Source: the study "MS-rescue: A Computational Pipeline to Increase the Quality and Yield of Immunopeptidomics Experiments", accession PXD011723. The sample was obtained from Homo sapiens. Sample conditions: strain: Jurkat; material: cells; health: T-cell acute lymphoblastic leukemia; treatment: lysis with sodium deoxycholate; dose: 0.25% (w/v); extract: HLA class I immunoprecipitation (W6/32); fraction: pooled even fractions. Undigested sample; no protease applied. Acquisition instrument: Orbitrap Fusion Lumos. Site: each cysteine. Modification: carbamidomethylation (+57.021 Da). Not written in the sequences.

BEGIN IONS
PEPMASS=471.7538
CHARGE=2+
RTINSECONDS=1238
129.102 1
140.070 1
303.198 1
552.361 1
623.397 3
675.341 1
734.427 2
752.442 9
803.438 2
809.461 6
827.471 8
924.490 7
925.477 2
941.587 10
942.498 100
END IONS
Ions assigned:
parent: 942.498
b6: 752.442
b7: 809.461
b5: 623.397
b6-H2O: 734.427
y7: 803.438
b1: 140.070
b4: 552.361
b5-H2O++: 303.198
y6: 675.341
Hits:
  (+42.01)-PKRKAEGD (prob. 99%)
PTMs: acetylation on the N-terminus | Chemical formula: C39H67N13O14 | Theoretical neutral mass: 941.4930 Da | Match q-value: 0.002 | Neutral mass: 941.493 Da